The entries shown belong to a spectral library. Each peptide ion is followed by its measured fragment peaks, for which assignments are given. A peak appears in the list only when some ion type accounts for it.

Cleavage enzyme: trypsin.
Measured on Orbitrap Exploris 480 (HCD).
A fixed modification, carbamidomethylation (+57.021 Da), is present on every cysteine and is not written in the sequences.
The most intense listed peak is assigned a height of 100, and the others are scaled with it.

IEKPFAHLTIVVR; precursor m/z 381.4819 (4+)
110.071 20 imm H
120.080 100 imm F
175.118 22 y1
215.138 10 a2
243.134 5 b2
274.186 24 y2
316.165 8 int. PFA
373.255 28 y3
412.223 5 b7++
486.339 16 y4
519.298 3 b9++
566.307 5 int. PFAHL
567.836 3 y10-H2O++
576.845 20 y10++
587.384 17 y5
667.356 3 int. PFAHLT
700.475 6 y6
837.525 4 y7
Estimated probability: 99%

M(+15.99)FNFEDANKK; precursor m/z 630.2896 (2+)
120.081 22 imm F
129.102 57 y1-H2O
130.087 13 y1-NH3
147.113 52 y1
267.117 93 a2
295.111 52 b2
409.154 17 b3
460.291 15 y4
575.314 16 y5
598.287 45 parent-CH4SO++
704.355 40 y6
851.429 64 y7
948.446 29 y8-NH3
965.470 100 y8
1112.539 22 y9
Estimated probability: 99%

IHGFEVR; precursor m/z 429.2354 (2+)
102.055 2 imm E
110.071 33 imm H
112.087 1 imm R-NH3
120.080 4 imm F
158.092 3 y1-NH3
175.119 16 y1
195.088 5 int. HG
223.155 13 a2
251.150 34 b2
257.160 2 y2-NH3
274.187 19 y2
308.171 3 b3
334.138 3 int. GFE
363.687 1 y6-H2O++
372.692 59 y6++
403.228 2 y3
420.230 2 parent-H2O++
471.199 4 int. HGFE
550.300 8 y4
584.280 2 b5
607.319 100 y5
Estimated probability: 99%